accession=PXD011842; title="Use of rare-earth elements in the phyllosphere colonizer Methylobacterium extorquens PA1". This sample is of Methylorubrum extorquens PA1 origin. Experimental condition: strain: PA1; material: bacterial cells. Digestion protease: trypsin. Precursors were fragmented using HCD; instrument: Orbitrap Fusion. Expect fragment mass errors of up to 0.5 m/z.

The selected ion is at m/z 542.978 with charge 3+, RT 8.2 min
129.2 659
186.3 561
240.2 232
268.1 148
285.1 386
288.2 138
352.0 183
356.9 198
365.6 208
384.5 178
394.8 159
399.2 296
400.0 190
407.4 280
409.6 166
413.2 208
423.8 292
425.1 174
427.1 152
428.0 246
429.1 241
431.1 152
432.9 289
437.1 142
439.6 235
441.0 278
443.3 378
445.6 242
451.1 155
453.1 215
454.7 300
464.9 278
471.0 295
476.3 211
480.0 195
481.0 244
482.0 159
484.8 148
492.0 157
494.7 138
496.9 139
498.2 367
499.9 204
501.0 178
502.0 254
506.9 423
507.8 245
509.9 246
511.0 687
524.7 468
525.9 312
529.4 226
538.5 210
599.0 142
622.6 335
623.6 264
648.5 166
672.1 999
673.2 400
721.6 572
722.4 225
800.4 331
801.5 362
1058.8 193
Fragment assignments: y1-H2O 129.2 | b2 186.3 | b3 285.1 | y9 2+ 464.9 | y10 2+ 529.4 | y12 2+ 622.6 | y13 2+ 672.1 | y14 2+ 721.6 | y8 800.4
ID: GKVVSVEKGSTTAHVK
Probability correct: 99%
Intensity explained: 25% | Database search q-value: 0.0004 | Species: Methylorubrum extorquens | Residues whose order the peaks leave open: G1-K2, S5-V6, G9-K16